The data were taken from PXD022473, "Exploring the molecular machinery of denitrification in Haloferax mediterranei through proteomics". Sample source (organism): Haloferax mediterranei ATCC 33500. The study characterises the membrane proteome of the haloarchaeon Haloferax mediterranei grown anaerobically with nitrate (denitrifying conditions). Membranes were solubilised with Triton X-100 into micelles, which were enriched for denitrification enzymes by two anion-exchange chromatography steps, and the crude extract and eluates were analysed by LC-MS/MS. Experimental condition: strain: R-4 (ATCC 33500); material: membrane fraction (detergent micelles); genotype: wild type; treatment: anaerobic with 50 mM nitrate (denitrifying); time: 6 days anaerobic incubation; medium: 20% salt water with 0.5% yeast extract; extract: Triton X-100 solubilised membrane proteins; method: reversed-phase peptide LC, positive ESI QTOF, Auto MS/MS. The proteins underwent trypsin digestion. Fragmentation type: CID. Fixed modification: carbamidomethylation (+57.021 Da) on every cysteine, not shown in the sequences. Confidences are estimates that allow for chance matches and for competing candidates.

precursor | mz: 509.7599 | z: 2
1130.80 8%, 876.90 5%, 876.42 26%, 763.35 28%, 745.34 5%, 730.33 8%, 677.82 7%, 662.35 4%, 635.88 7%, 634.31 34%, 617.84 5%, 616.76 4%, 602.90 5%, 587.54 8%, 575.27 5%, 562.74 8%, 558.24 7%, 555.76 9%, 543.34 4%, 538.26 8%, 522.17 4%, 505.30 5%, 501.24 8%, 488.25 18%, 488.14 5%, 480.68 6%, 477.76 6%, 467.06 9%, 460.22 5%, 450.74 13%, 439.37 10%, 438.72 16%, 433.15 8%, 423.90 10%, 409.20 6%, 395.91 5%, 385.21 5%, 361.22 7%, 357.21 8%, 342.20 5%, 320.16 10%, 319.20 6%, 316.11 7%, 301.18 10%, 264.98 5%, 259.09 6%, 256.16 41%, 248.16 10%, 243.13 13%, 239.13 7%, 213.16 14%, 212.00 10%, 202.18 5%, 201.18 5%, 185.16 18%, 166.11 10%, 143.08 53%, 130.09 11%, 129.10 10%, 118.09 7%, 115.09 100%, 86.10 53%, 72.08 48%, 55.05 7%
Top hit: (carb)-VLEGEEATK [good, 85%]
Modifications: carbamylation on the N-terminus
Formula: C42H71N11O18
Calculated mass: 1017.4979 Da
Share of listed intensity explained: 61%
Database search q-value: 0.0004
Source protein: ABC-type iron(III) transport system,substrate-binding protein (sfuA, I3R5I9)
Taxon: Haloferax mediterranei
Order not shown by the fragments: G4-E6, T8-K9
Peak assignments: a1 at 115.09; immonium L/I at 86.10; b1 at 143.08; immonium V at 72.08; b2 at 256.16; y6 at 634.31; y7 at 763.35; y8 at 876.42; y8^2 at 438.72; internal-LE at 243.13; y1-NH3 at 130.09; y3-H2O at 301.18; y2 at 248.16; y1-H2O at 129.10; a3 at 357.21; precursor-NH3^2 at 501.24; internal-EGE at 316.11; internal-EE at 259.09; y3 at 319.20; y7-H2O at 745.34; b3 at 385.21